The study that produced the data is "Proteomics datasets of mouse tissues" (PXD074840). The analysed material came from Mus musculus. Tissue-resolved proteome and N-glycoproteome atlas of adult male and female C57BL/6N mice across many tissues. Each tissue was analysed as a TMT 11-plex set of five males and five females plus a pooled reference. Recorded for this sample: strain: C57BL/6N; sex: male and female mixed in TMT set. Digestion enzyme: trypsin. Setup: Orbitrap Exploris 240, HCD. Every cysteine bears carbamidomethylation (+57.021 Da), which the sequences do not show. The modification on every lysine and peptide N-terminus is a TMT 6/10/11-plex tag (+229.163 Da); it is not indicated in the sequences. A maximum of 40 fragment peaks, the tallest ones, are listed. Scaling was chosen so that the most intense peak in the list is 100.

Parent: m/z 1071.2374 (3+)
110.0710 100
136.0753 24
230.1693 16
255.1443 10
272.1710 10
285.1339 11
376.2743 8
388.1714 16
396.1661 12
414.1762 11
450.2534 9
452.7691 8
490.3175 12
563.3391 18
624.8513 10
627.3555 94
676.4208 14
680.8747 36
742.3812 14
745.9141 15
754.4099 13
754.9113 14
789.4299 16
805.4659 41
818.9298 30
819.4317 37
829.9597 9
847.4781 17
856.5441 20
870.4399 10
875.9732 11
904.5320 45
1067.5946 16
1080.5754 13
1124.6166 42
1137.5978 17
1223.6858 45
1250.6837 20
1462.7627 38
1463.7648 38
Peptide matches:
- GYILEVYGVHFELPDLGPIGAN[+0.9840]GLANPR (99%)
Chemical formula: C146[13C]4H228N35[15N]O42; Calculated mass: 3210.6916 Da; Mass error: -0.4 ppm; Intensity explained: 85%; Residues whose order the peaks leave open: G1-Y2, P14-D15, P18-I19, G20-A21, G23-N26, P27-R28
Matched peaks: 272.1710 is y2 | 627.3555 is y6 | 742.3812 is y7 | 870.4399 is y9 | 1080.5754 is y11 | 1137.5978 is y12 | 1250.6837 is y13 | 1462.7627 is y15 | 450.2534 is b2 | 563.3391 is b3 | 676.4208 is b4 | 805.4659 is b5 | 904.5320 is b6 | 1067.5946 is b7 | 1124.6166 is b8 | 1223.6858 is b9 | 680.8747 is b10^2 | 754.4099 is b11^2 | 818.9298 is b12^2 | 255.1443 is y2-NH3 | 285.1339 is internal-HF | 396.1661 is internal-HFE-H2O | 414.1762 is internal-HFE | 110.0710 is immonium H | 136.0753 is immonium Y | 230.1693 is cleaved tag | 754.9113 is b11^2 13C | 819.4317 is b12^2 13C | 1463.7648 is y15 13C